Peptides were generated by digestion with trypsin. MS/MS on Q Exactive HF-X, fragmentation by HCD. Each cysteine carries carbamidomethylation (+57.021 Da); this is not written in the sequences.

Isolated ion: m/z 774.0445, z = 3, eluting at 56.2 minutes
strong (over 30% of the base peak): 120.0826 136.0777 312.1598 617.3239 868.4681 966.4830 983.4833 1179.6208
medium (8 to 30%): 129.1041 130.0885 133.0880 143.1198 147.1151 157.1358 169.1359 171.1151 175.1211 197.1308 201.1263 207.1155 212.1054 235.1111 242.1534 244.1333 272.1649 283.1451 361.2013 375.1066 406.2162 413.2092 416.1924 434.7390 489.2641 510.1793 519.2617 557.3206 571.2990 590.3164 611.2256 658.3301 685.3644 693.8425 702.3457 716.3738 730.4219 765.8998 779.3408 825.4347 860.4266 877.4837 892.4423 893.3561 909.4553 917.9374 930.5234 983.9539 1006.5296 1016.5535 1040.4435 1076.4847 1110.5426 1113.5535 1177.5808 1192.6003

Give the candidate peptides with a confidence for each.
{"DKDLLMSNPNGEEFLQQWR": "90%"}

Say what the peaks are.
imm(F) 120.0826, y_1 175.1211, b_2 244.1333, y_2 361.2013, y_3 489.2641, y_4 617.3239, y_11-NH3^2+ 693.8425, y_11^2+ 702.3457, b_6 716.3738, y_5 730.4219, y_6 877.4837, y_7 1006.5296, b_10-H2O 1110.5426, y_9 1192.6003